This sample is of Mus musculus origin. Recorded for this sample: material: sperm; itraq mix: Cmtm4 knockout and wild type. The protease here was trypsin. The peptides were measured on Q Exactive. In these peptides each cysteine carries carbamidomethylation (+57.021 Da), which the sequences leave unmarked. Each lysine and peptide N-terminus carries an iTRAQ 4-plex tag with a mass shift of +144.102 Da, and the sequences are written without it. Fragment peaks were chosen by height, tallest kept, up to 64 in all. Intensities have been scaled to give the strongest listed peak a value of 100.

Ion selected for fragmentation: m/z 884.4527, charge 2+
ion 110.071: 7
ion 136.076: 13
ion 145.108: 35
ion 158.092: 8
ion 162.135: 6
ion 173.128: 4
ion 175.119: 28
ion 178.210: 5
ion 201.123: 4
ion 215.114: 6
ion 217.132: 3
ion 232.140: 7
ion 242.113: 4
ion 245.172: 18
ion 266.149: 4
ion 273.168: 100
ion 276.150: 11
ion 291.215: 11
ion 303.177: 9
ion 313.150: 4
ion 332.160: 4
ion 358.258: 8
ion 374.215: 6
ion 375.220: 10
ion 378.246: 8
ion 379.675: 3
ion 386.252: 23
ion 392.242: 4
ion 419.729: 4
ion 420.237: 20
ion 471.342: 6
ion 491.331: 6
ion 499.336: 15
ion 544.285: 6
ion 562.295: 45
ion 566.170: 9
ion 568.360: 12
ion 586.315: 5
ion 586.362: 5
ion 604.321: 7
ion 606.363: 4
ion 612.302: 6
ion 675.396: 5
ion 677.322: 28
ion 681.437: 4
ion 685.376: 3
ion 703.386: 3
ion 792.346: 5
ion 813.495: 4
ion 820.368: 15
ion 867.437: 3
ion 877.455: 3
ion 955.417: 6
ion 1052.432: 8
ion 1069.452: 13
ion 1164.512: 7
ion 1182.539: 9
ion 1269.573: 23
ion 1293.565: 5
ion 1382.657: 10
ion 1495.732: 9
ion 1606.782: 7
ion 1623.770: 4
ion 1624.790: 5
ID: QILSLNYDDSTAAGR, 99%
Modified residues: only the fixed ones | Calculated mass: 1766.8921 Da | Error: -0.7 ppm | Bonds covered: 13 of 14 | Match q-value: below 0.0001 | Protein: WASH complex subunit 5 (Washc5, Q8C2E7) | Protein positions: 482-496 | Protein's organism: Mus musculus | Observed mass: 1766.891 Da | Residues whose order the peaks leave open: S10-T11
Fragment ions: 175.119 (y1+) | 232.140 (y2+) | 303.177 (y3+) | 374.215 (y4+) | 562.295 (y6+) | 677.322 (y7+) | 792.346 (y8+) | 955.417 (y9+) | 1069.452 (y10+) | 1182.539 (y11+) | 1269.573 (y12+) | 1382.657 (y13+) | 1495.732 (y14+) | 273.168 (b1+) | 386.252 (b2+) | 499.336 (b3+) | 586.362 (b4+) | 813.495 (b6+) | 158.092 (y1-NH3+) | 215.114 (y2-NH3+) | 544.285 (y6-H2O+) | 1052.432 (y10-NH3+) | 568.360 (b4-H2O+) | 681.437 (b5-H2O+) | 245.172 (a1+) | 358.258 (a2+) | 471.342 (a3+) | 173.128 (int(LS-CO)) | 201.123 (int(LS)) | 136.076 (immonium Y) | 145.108 (whole tag)